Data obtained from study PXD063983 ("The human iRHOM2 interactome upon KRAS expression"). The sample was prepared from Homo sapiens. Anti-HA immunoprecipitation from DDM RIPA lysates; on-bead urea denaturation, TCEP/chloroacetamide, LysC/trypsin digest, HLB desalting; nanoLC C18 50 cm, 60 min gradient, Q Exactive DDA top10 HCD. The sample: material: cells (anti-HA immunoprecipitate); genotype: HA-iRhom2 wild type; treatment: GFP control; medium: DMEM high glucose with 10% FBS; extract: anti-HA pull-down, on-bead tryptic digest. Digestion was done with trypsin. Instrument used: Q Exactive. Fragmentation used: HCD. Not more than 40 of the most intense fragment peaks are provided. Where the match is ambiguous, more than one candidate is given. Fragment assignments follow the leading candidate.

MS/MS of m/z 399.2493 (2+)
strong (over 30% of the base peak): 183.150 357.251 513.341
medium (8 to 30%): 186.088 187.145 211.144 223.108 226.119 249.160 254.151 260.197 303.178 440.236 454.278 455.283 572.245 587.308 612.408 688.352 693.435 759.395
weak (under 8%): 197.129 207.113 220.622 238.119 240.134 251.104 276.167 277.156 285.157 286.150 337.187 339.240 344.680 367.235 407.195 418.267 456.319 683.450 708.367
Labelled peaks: 260.197 [y2 +IK] | 357.251 [y3 +P] | 456.319 [y4 +V] | 513.341 [y5 +G] | 612.408 [y6 +V] | 683.450 [y7 +A] | 186.088 [b2 +NA] | 285.157 [b3 +V] | 339.240 [y3-H2O] | 254.151 [int GVP] | 367.235 [int GVPI]
Sequences that fit:
  NAVGVPIK [99%]
Chemical formula: C36H64N10O10
Monoisotopic mass: 796.4807 Da
Explained intensity: 42%
Bonds covered: 6 of 7
Organism: Homo sapiens
Measured neutral mass: 796.484 Da